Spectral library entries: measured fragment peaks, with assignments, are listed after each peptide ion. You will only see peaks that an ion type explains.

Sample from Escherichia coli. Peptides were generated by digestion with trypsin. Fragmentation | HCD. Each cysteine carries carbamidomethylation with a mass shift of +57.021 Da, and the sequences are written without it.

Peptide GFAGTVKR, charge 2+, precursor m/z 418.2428
157.11 7 y1-H2O
158.09 15 y1-NH3
175.12 83 y1
177.10 100 a2
205.10 37 b2
272.17 22 y5-NH3++
276.14 6 b3
280.68 14 y5++
303.21 7 y2
307.19 11 y6-H2O++
316.20 26 y6++
389.73 6 y7++
402.28 8 y3
503.33 12 y4
560.35 69 y5
613.37 8 y6-H2O
614.36 9 y6-NH3
631.39 93 y6
Confidence: 99%

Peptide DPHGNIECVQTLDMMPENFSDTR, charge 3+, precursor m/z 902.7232
175.12 5 y1
187.14 3 int(TL-CO)
199.11 3 int(PE-CO)
212.10 5 int(QT-H2O)
215.14 3 int(TL)
227.10 3 int(PE)
228.13 3 int(NI)
230.11 4 int(QT)
276.17 21 y2
330.17 8 int(TLD)
341.15 2 int(PEN)
458.23 6 int(QTLD)
478.22 4 y4
483.22 16 y8++
511.72 5 b9++
519.27 3 int(PHGNI)
548.74 3 y9++
575.75 4 b10++
576.25 4 b10++ iso1
617.27 9 b6-NH3
626.28 9 b11++
634.30 5 b6
648.31 4 int(PHGNIE)
673.81 5 b12-H2O++
682.82 3 b12++
690.27 3 int(PENFSD)
731.33 4 b13-H2O++
731.83 5 b13-H2O++ iso1
739.34 10 y6
740.33 11 b13++
763.34 8 b7
868.38 7 y7
923.37 10 b8
947.43 2 y8-H2O
948.41 5 y8-NH3
965.43 100 y8
1022.44 15 b9
1096.47 19 y9
1150.50 10 b10
1227.51 12 y10
1233.53 4 b11-H2O
1251.54 3 b11
1342.54 18 y11
1364.62 2 b12
1365.62 3 b12 iso1
1455.64 4 y12
1479.65 4 b13
1556.67 4 y13
Confidence: 99%

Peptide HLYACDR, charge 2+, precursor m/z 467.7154
158.09 4 y1-NH3
175.12 30 y1
223.16 53 a2
234.13 2 b4-H2O++
251.15 40 b2
273.12 2 y2-NH3
395.14 2 int(YAC)
396.20 8 b3-H2O
414.21 2 b3
433.15 4 y3-NH3
458.71 4 prec-H2O++
485.25 2 b4
504.19 3 y4-NH3
521.21 15 y4
684.28 100 y5
780.34 2 y6-NH3
797.36 53 y6
Confidence: 99%

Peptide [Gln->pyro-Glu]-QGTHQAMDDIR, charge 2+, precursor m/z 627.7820
158.09 7 y1-NH3
175.12 57 y1
288.20 100 y2
379.17 20 a4
403.23 8 y3
407.16 28 b4
493.23 13 y8++
507.23 11 a5
535.23 40 b5
606.26 22 b6
618.78 14 prec-H2O++
619.27 25 prec-NH3++
649.30 13 y5
720.34 48 y6
831.37 16 y7-NH3
848.39 27 y7
852.33 9 b8
967.35 45 b9
Confidence: 99%

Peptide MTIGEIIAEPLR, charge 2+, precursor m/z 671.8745
175.12 18 y1
205.10 21 a2
215.08 28 b2-H2O
233.10 26 b2
328.17 13 b3-H2O
368.23 7 y3-NH3
385.25 30 y3
403.20 5 b4
413.24 10 int(IGEI)
514.30 17 y4
532.24 7 b5
585.34 50 y5
645.34 6 b6
698.42 67 y6
811.50 46 y7
940.55 19 y8
997.57 100 y9
1110.65 37 y10
Confidence: 99%